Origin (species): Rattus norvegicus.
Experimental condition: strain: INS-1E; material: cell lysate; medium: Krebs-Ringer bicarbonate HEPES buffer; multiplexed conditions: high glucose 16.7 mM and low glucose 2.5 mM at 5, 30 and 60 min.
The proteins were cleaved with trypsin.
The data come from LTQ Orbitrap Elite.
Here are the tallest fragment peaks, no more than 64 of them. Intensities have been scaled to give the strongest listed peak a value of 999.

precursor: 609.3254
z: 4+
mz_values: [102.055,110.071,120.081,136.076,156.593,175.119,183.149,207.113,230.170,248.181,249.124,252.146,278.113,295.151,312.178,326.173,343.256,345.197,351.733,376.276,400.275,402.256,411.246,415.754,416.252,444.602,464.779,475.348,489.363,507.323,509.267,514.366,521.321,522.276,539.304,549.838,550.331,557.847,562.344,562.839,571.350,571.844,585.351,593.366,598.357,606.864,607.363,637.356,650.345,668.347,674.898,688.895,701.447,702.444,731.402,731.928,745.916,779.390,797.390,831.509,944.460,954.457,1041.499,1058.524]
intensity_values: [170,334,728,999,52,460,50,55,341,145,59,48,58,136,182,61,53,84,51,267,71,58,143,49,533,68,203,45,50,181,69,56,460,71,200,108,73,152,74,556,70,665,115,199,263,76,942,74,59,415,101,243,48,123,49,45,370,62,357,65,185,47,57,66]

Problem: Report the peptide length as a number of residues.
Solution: The peptide is 16 residues long.

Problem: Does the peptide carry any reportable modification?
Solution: Yes. To be listed: a TMT 6/10/11-plex tag on the N-terminus and a TMT 6/10/11-plex tag on K2.

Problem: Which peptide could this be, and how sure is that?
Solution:
1) (+229.16)-DK(+229.16)EPLTAYNFEEQVHR, probability 0.99

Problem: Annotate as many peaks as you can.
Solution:
- Imm-Y, 136.08
- b(7)++, 607.36
- Imm-F, 120.08
- b(6)++, 571.84
- b(6)-H2O++, 562.84
- b(3)++, 416.25
- y(1), 175.12
- b(5)++, 521.32
- y(5), 668.35
- b(9)++, 745.92
- y(6), 797.39
- tag ion, 230.17
- Imm-H, 110.07
- b(7)-H2O++, 598.36
- b(8)++, 688.90
- b(4)++, 464.78
- y(4), 539.30
- y(7), 944.46
- y(2), 312.18
- Imm-E, 102.06
- y(3), 411.25
- y(2)-NH3, 295.15
- b(1), 345.20
- y(4)-NH3, 522.28
- int. YN, 278.11
- y(2)++, 156.59
- b(2)++, 351.73

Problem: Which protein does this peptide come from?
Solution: Multiple inositol polyphosphate phosphatase 1 (Minpp1, O35217), residues 380 to 395 (other genes whose proteins hold it: 1).

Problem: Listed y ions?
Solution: y1, y2, y3, y4, y5, y6 and y7.

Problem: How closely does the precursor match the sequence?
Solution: Theory gives m/z 609.3246; the error is then +1.3 ppm.

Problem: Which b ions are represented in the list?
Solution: b1, b2, b3, b4, b5, b6, b7, b8 and b9.